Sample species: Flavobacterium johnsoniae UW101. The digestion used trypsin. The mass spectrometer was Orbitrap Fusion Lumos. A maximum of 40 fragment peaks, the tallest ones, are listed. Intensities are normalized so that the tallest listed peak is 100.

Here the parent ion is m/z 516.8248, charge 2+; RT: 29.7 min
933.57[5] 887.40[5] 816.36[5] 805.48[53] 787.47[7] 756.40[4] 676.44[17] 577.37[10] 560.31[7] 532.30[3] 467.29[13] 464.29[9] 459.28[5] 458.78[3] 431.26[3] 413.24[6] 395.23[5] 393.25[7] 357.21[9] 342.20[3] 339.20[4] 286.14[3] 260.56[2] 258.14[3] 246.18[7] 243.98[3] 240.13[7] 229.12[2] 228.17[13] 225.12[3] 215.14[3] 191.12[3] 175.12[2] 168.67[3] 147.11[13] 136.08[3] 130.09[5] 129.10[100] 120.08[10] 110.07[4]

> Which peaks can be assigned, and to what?
147.11: y1 +K, 246.18: y2 +V, 393.25: y3 +F, 464.29: y4 +A, 577.37: y5 +I, 676.44: y6 +V, 805.48: y7 +E, 933.57: y8 +K, 467.29: y8^2, 228.17: b2 +VK, 357.21: b3 +E, 787.47: b7, 129.10: y1-18, 130.09: y1-17, 458.78: y8-17^2, 339.20: b3-18, 229.12: internal EV, 240.13: internal KE-18, 258.14: internal KE, 342.20: internal EVI, 413.24: internal EVIA, 431.26: internal VIAF, 120.08: imm(F)

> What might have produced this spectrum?
1. VKEVIAFVK | 99%